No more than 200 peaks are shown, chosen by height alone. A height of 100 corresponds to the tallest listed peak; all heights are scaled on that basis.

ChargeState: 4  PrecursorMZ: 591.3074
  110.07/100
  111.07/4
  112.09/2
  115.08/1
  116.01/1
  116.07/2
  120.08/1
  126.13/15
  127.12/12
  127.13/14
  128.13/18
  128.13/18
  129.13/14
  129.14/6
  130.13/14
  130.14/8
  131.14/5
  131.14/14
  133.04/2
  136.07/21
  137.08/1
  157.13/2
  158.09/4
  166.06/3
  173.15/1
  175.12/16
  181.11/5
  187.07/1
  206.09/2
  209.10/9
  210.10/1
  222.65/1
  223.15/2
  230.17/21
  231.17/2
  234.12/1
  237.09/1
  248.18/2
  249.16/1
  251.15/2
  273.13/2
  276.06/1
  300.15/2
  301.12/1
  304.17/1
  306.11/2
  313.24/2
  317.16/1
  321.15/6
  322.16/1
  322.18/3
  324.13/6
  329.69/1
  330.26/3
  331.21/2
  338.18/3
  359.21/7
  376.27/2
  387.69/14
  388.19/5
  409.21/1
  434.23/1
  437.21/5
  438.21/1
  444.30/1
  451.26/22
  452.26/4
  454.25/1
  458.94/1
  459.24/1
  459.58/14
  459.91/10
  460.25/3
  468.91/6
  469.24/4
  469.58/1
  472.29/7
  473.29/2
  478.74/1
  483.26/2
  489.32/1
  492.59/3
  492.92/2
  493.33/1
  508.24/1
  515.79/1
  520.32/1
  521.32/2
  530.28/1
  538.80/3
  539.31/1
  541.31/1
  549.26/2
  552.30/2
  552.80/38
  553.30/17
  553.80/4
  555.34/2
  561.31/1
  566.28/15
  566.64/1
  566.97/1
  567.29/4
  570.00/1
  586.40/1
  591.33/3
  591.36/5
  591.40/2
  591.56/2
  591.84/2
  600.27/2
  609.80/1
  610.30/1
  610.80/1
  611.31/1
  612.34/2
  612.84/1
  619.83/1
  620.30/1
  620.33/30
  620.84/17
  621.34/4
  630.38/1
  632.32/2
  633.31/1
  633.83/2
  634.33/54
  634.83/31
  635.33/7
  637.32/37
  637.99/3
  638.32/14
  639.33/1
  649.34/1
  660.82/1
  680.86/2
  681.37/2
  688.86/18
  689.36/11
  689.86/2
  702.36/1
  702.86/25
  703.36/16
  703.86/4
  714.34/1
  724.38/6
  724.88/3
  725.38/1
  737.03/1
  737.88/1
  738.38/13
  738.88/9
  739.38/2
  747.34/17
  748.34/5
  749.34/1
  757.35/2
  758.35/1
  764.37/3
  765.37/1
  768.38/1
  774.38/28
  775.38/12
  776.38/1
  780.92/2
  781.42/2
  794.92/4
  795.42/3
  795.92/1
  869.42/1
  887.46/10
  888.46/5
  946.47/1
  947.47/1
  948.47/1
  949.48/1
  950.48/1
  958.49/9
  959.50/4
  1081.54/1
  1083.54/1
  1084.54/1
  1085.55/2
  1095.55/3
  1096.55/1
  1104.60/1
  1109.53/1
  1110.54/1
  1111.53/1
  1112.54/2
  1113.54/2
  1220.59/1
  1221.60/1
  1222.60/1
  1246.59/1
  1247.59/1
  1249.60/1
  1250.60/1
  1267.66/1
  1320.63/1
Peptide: (+229.16)-EIC(+57.02)DK(+229.16)YHAIHADIYR, probability 0.99
PTMs: a TMT 6/10/11-plex tag on the N-terminus, carbamidomethylation on C3 and a TMT 6/10/11-plex tag on K5
Formula: C100[13C]8H166N26[15N]2O29S
Theoretical neutral mass: 2361.2305 Da
Matched intensity: 78%
Cleavages seen: 14 of 14
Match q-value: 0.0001
Protein's organism: Mus musculus
Precursor neutral mass: 2361.200 Da
Stretches of unproven order: none
Ions assigned:
* 110.07 = imm H
* 111.07 = imm H M+1
* 112.09 = imm R-NH3
* 126.13 = reporter
* 127.12 = reporter
* 127.13 = reporter
* 128.13 = reporter
* 128.13 = reporter
* 129.13 = reporter
* 129.14 = reporter
* 130.13 = reporter
* 130.14 = reporter
* 131.14 = reporter
* 131.14 = reporter
* 133.04 = imm C(cam)
* 136.07 = imm Y
* 137.08 = imm Y M+1
* 158.09 = y1-NH3
* 175.12 = y1
* 181.11 = internal HA-CO
* 187.07 = internal AD
* 209.10 = internal HA
* 210.10 = internal HA M+1
* 223.15 = internal IH-CO
* 230.17 = intact tag
* 231.17 = intact tag M+1
* 251.15 = internal IH
* 273.13 = internal YH-CO
* 276.06 = internal C(+57.02)D
* 300.15 = internal ADI
* 301.12 = internal YH
* 321.15 = y2-NH3
* 322.16 = y2-NH3 M+1
* 322.18 = internal HAI
* 324.13 = internal HAD
* 331.21 = a1
* 338.18 = y2
* 359.21 = b1
* 387.69 = y6++
* 388.19 = y6++ M+1
* 434.23 = y3-NH3
* 437.21 = internal IHAD
* 438.21 = internal IHAD M+1
* 444.30 = a2
* 451.26 = y3
* 452.26 = y3 M+1
* 459.24 = internal HAIH
* 468.91 = b7+++
* 469.24 = b7+++ M+1
* 469.58 = b7+++ M+2
* 472.29 = b2
* 473.29 = internal DK(+229.16)
* 492.59 = b8+++
* 492.92 = b8+++ M+1
* 493.33 = internal K(+229.16)Y-CO
* 521.32 = internal K(+229.16)Y
* 530.28 = b9+++
* 549.26 = y4-NH3
* 552.80 = b5++
* 553.30 = b5++ M+1
* 553.80 = b5++ M+2
* 566.28 = y4
* 567.29 = y4 M+1
* 620.30 = y5-NH3
* 632.32 = b3
* 633.31 = internal C(+57.02)DK(+229.16)
* 634.33 = b6++
* 634.83 = b6++ M+1
* 635.33 = b6++ M+2
* 637.32 = y5
* 637.99 = b12+++
* 638.32 = y5 M+1
* 639.33 = y5 M+2
* 702.86 = b7++
* 703.36 = b7++ M+1
* 703.86 = b7++ M+2
* 738.38 = b8++
* 738.88 = b8++ M+1
* 739.38 = b8++ M+2
* 747.34 = b4
* 748.34 = b4 M+1
* 749.34 = b4 M+2
* 757.35 = y6-NH3
* 758.35 = y6-NH3 M+1
* 774.38 = y6
* 775.38 = y6 M+1
* 776.38 = y6 M+2
* 794.92 = b9++
* 795.42 = b9++ M+1
* 795.92 = b9++ M+2
* 887.46 = y7
* 888.46 = y7 M+1
* 958.49 = y8
* 959.50 = y8 M+1
* 1085.55 = b14-H2O++
* 1095.55 = y9
* 1096.55 = y9 M+1
* 1104.60 = b5
* 1267.66 = b6

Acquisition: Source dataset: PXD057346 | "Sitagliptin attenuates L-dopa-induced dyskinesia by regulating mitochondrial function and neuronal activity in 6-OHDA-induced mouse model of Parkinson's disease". Sample: Mus musculus. The sample: run type: fraction series; material: striatum; mixed conditions: vehicle + L-dopa and sitagliptin + L-dopa; fraction: fraction 01. Digestion: trypsin. How were the spectra acquired? On Orbitrap Exploris 240, using HCD.